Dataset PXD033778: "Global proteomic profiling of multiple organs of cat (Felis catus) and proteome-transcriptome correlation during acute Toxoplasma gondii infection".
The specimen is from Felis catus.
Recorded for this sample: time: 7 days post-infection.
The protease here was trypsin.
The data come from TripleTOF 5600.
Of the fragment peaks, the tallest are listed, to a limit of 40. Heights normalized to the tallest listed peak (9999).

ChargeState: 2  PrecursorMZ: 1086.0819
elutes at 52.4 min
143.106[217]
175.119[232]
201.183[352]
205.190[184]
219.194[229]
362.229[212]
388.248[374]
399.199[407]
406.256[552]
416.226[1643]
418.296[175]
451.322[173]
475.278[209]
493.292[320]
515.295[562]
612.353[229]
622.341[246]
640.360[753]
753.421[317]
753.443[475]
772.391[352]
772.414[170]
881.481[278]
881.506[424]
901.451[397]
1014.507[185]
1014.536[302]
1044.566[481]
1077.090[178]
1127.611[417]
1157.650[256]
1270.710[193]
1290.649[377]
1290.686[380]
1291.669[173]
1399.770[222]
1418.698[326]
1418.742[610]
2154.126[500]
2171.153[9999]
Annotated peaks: 175.119 y1; 416.226 y4; 515.295 y5; 772.391 y7; 901.451 y8; 1014.536 y9; 1127.611 y10; 1290.686 y11; 1418.742 y12; 406.256 b1; 493.292 b2; 640.360 b3; 753.443 b4; 881.506 b5; 1044.566 b6; 1157.650 b7; 1270.710 b8; 1399.770 b9; 399.199 y4-NH3; 475.278 b2-H2O; 622.341 b3-H2O; 1077.090 p-H2O 2+; 2171.153 p
Candidate sequences: {"(itraq8)-TSFIQYLLEQEVPGSR": "99%"}
Elemental formula: C91[13C]7H155N24[15N]O30
Calculated mass: 2170.1577 Da
Bond coverage: 12 of 15
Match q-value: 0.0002
From protein: EH domain containing 2 (EHD2, A0ABI8ACV1)
Residues: 72-87
Species: Felis catus
Precursor neutral mass: 2170.149 Da
Order not shown by the fragments: Q10-E11, P13-S15